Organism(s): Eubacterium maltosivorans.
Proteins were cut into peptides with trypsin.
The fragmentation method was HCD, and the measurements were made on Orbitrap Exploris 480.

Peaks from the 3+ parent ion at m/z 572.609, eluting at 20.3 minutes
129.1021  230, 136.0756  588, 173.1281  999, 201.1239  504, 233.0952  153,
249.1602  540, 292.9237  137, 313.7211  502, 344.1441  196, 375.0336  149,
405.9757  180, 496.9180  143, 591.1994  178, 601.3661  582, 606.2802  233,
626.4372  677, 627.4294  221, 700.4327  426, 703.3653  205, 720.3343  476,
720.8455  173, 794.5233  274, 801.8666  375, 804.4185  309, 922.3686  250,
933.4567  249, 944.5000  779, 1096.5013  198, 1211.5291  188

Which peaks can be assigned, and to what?
* 703.3653 = y6
* 804.4185 = y7
* 933.4567 = y8
* 606.2802 = y10²⁺
* 720.3343 = y12²⁺
* 801.8666 = y13²⁺
* 129.1021 = y1-H2O
* 249.1602 = a2
* 344.1441 = internal DID
* 136.0756 = immonium Y

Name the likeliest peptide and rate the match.
IYDIDYETAAREEK [99%]

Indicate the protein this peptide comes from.
Adenylosuccinate lyase (CPZ25_008165, A0A4P9C7A2), residues 61 to 74.

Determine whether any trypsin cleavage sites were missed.
Uncut after R11; total 1.